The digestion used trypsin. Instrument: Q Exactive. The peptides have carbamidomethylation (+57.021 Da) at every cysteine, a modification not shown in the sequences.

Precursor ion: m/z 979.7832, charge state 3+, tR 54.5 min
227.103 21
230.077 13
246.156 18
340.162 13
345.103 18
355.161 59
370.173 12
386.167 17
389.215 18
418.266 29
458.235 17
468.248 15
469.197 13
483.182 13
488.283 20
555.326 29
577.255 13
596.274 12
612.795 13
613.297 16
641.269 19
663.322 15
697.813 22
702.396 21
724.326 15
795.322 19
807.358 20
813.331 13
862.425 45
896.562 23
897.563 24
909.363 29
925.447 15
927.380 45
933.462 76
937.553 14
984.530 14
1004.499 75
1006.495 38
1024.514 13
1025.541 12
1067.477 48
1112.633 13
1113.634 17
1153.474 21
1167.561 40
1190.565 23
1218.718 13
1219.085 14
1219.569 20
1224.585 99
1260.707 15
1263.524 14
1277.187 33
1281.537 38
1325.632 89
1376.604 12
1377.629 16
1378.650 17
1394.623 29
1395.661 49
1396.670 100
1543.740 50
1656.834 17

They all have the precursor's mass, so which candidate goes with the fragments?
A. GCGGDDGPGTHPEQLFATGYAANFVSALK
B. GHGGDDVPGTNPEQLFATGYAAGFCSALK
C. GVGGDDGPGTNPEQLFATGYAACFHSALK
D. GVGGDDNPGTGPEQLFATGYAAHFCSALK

C, sequence GVGGDDGPGTNPEQLFATGYAACFHSALK.

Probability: 99%
Fragment assignments:
y13 1396.670
y11 1224.585
y12 1325.632
y8 933.462
y9 1004.499
int. PEQ 355.161
y14 1543.740
y7 862.425
b11 927.380
y10 1167.561
b14 1281.537
y5 555.326
b15 1394.623
b11-H2O 909.363
y4 418.266
y22²⁺ 1190.565
b13 1153.474
y6 702.396
int. PE 227.103
b10-H2O 795.322
int. GGDD 345.103
y13-H2O 1378.650
b5 386.167
y15 1656.834
y11²⁺ iso1 613.297
y12²⁺ 663.322
int. PEQL 468.248
b14-H2O 1263.524
y23²⁺ 1219.085
y11²⁺ 612.795
int. GGD 230.077
b10 813.331
b6-H2O 483.182
b15-H2O 1376.604
int. PGTN 370.173
Likely co-fragmented peptide: LLTGALRPDPAIYGFGGGDPYGYEPDAR, charge 3, m/z 980.15; its peaks: y2 246.156, y4 458.235, b9 937.553, y9 1067.477, b12 1218.718